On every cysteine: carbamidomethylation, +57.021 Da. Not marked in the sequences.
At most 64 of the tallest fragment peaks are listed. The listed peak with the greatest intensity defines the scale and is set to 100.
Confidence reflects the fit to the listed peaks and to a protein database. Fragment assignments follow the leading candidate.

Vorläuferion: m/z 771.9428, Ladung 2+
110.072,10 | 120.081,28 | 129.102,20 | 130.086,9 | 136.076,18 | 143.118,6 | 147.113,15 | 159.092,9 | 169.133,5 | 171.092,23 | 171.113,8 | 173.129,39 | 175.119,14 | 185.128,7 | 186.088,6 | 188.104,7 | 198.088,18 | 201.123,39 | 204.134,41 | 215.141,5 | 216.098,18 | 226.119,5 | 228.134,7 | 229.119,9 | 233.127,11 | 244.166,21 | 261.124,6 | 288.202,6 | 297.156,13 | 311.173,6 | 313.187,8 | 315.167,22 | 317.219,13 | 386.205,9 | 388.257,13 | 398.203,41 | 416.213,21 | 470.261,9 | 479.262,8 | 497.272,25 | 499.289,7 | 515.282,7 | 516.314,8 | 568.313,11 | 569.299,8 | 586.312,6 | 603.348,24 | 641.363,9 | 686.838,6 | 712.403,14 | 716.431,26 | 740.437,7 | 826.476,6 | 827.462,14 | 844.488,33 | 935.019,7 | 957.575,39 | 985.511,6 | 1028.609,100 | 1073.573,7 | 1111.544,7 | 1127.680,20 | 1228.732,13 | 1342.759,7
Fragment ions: 147.113 y1 +K | 204.134 y2 +G | 317.219 y3 +I | 388.257 y4 +A | 516.314 y5 +Q | 603.348 y6 +S | 716.431 y7 +L | 844.488 y8 +Q | 957.575 y9 +I | 1028.609 y10 +A | 1127.680 y11 +V | 1228.732 y12 +T | 1342.759 y13 +N | 201.123 b2 +SL | 315.167 b3 +N | 416.213 b4 +T | 515.282 b5 +V | 827.462 b8 +AIQ | 129.102 y1-H2O | 130.086 y1-NH3 | 499.289 y5-NH3 | 826.476 y8-H2O | 297.156 b3-H2O | 398.203 b4-H2O | 497.272 b5-H2O | 568.313 b6-H2O | 569.299 b6-NH3 | 173.129 a2 | 143.118 int VA-CO | 171.113 int VA | 185.128 int AI | 188.104 int NT-CO | 198.088 int NT-H2O | 216.098 int NT | 228.134 int LN | 313.187 int AIQ | 386.205 int NTVA
Likeliest peptide: SLNTVAIQLSQAIGK
Est. probability: 0.99
Lower-ranked matches: -
PTMs: none
Molecular formula: C67H119N19O22
Calculated monoisotopic mass: 1541.8777 Da
Intensity explained: 73%
Backbone bonds with an ion: 13 of 14
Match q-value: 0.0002

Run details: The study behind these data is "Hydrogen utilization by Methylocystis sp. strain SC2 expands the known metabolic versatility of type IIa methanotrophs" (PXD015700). Organism: Methylocystis hydrogenophila. Sample conditions: strain: SC2; material: cells. The digest was prepared with trypsin. MS/MS acquired on Q Exactive.